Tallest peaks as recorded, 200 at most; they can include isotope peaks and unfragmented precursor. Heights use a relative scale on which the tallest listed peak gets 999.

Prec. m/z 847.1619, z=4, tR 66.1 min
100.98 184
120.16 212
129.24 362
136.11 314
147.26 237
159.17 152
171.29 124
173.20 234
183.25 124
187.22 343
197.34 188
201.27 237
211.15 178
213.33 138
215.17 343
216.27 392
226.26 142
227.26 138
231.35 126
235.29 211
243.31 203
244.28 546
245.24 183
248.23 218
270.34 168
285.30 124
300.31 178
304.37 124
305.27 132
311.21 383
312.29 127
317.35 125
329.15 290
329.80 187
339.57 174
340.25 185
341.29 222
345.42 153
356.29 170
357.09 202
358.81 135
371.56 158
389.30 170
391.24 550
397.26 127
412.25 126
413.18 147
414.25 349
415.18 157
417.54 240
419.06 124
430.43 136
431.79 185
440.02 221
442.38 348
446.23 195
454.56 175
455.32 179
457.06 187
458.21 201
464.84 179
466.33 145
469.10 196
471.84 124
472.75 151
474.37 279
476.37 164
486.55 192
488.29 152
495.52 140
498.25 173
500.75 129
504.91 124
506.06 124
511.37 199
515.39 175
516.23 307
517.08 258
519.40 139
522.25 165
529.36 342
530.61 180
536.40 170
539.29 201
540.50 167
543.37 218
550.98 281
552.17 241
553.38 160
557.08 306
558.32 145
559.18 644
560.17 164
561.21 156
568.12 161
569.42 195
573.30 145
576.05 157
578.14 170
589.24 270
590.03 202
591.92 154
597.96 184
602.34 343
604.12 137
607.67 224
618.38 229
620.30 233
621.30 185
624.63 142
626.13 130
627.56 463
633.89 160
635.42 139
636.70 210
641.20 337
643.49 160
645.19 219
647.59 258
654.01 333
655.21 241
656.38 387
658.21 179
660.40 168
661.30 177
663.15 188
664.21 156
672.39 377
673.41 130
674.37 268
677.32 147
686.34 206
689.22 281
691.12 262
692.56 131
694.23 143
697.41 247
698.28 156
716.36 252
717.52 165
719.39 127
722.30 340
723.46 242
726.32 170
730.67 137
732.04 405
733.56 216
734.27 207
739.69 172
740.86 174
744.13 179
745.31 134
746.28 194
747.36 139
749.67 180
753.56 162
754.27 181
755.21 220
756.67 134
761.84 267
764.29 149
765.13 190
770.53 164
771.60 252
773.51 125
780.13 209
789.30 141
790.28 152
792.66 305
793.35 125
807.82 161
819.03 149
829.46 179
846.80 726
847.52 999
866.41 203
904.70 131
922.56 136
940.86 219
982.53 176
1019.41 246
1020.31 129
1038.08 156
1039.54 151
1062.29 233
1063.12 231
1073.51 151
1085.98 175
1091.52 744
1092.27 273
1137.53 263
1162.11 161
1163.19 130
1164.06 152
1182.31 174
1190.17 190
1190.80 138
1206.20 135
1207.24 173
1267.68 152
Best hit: ISQIDDPHVGPAYIFGPDSNSGQVAQYHFPK selected as M+1
Match probability: 0.45
Other candidates: ISQIDDPHVGPAYIFGPDSNSGQVAQ(deam)YHFPK (0.20); ISQIDDPHVGPAYIFGPDSN(deam)SGQVAQYHFPK (0.05); ISQIDDPHVGPAYIFGPDSNSGQ(deam)VAQYHFPK (0.05)
Neutral mass: 3384.618 Da (M+1 peak)
Explained peaks (best match):
- 120.16: F immonium
- 129.24: y1-H2O
- 136.11: Y immonium
- 147.26: y1
- 173.20: a2
- 201.27: b2
- 244.28: y2
- 329.15: b3
- 391.24: y3
- 442.38: b4
- 672.39: b6
- 673.41: b6 13C
- 697.41: b13 2+
- 904.70: b17 2+
- 1091.52: y30 3+
- 1162.11: y21 2+
- 1190.80: y22 2+

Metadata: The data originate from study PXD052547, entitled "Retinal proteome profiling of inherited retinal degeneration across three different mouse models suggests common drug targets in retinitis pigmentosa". Derived from Mus musculus. Experimental condition: material: retina; genotype: RhoP23H/WT heterozygous; health: retinitis pigmentosa model (autosomal dominant). Digest: trypsin. The instrument was Orbitrap Fusion Lumos, and the fragmentation method was HCD. Low-resolution MS/MS; allow 0.5 m/z on fragment masses.